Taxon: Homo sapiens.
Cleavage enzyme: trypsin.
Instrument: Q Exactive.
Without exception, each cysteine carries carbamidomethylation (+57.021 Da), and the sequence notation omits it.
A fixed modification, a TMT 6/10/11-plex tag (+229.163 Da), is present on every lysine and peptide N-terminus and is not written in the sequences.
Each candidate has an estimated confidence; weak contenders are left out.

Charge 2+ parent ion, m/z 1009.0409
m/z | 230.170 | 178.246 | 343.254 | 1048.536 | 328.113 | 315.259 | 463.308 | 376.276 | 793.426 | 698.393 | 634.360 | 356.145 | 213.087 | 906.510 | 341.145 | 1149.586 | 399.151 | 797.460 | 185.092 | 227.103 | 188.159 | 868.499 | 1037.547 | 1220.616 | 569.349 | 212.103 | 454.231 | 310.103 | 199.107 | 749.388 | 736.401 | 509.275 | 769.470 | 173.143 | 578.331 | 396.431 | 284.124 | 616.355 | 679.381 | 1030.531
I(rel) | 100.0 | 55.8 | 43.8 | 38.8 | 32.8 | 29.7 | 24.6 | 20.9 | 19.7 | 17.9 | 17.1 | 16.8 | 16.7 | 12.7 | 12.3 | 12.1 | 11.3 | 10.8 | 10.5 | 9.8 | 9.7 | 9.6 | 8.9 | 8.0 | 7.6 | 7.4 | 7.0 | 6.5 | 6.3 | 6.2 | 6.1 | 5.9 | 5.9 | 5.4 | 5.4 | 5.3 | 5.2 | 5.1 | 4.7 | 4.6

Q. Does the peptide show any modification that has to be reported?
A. No reportable modification.

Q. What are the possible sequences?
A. {"LPEEVATPTTDEEK": "firm, 99%"}

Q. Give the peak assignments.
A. {"376.276": "y1", "634.360": "y3", "749.388": "y4", "1048.536": "y7", "1149.586": "y8", "1220.616": "y9", "343.254": "b1", "569.349": "b3", "698.393": "b4", "797.460": "b5", "868.499": "b6", "616.355": "y3-H2O", "1030.531": "y7-H2O", "315.259": "a1", "769.470": "a5", "356.145": "int. PEE", "230.170": "whole tag"}

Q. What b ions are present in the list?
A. b1, b3, b4, b5 and b6.

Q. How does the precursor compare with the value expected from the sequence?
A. The mass error is +0.2 ppm, as the calculated m/z is 1009.0407.